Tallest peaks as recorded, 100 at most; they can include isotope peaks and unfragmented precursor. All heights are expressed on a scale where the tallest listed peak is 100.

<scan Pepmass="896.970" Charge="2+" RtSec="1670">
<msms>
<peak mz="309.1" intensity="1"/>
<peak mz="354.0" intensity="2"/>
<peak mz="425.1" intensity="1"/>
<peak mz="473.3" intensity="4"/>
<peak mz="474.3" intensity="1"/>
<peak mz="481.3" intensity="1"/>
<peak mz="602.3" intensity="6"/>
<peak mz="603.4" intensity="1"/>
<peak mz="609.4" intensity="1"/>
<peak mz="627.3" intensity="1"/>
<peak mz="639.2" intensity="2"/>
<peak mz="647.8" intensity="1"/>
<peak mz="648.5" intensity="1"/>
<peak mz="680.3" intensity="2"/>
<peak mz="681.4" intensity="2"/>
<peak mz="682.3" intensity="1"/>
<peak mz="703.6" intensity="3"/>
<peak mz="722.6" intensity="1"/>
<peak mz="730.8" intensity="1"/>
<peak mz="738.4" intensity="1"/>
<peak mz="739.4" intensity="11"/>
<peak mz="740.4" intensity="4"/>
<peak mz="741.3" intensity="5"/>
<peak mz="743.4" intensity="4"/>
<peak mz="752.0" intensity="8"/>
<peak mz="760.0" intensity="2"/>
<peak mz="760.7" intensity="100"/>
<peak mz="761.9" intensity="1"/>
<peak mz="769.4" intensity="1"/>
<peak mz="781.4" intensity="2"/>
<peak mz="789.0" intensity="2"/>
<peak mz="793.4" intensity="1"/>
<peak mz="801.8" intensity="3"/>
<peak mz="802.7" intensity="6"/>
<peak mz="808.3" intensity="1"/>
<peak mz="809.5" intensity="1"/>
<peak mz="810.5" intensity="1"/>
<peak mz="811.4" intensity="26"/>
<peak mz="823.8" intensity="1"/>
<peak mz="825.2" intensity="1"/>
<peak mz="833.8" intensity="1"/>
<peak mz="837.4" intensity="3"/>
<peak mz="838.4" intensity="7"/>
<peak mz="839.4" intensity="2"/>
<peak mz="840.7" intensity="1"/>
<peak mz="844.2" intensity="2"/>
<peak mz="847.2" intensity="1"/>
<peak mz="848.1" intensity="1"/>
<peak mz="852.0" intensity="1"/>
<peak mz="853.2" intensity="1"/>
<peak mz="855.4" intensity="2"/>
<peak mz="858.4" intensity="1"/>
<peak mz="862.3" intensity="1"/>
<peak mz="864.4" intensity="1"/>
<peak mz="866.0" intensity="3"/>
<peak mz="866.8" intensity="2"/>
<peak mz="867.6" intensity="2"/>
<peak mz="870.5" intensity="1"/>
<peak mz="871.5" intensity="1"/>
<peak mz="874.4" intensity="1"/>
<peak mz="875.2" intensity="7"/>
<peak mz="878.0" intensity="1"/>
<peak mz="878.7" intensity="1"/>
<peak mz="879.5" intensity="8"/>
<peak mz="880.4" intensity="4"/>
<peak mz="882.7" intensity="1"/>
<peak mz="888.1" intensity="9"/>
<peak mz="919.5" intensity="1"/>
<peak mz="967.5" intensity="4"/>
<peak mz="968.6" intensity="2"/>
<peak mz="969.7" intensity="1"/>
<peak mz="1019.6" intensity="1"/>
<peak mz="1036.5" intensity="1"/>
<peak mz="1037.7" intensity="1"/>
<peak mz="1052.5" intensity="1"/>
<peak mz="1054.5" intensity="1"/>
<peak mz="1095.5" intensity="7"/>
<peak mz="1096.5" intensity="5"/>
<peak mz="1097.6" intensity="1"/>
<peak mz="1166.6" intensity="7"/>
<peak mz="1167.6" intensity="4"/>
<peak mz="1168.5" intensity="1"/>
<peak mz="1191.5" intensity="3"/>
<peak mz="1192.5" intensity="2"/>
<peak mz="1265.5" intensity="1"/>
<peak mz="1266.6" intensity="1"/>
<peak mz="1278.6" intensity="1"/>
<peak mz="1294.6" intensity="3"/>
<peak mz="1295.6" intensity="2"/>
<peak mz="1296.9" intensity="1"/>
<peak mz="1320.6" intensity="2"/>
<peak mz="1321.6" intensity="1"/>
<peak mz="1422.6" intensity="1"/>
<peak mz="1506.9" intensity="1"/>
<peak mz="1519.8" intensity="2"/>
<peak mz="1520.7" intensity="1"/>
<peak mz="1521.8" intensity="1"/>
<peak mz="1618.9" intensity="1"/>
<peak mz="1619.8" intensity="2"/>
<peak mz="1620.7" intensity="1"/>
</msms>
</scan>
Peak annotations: 473.3 = y3, 602.3 = y4, 739.4 = y5, 838.4 = y6, 967.5 = y7, 1095.5 = y8, 1166.6 = y9, 1294.6 = y10, 1519.8 = y12, 760.7 = y12(2+), 1191.5 = b11, 1320.6 = b12, 837.4 = y14-18(2+), 680.3 = b7-18, 888.1 = parent-18(2+), 474.3 = y3 13C, 603.4 = y4 13C, 740.4 = y5 13C, 839.4 = y6 13C, 968.6 = y7 13C, 1096.5 = y8 13C, 1167.6 = y9 13C, 1192.5 = b11 13C, 1295.6 = y10 13C, 1321.6 = b12 13C, 1520.7 = y12 13C
Shortlist:
* TATPQQAQEVHEK[+57.0215]LR	0.70
* anything else	0.30

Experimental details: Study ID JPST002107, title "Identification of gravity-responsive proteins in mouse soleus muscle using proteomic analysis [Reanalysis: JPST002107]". Organism of origin: Mus musculus. Sample details: strain: C57BL/6J; material: soleus muscle; treatment: hypergravity. The proteins had been digested by trypsin. Which instrument? LTQ Orbitrap Elite. Fragment tolerance: 0.5 m/z.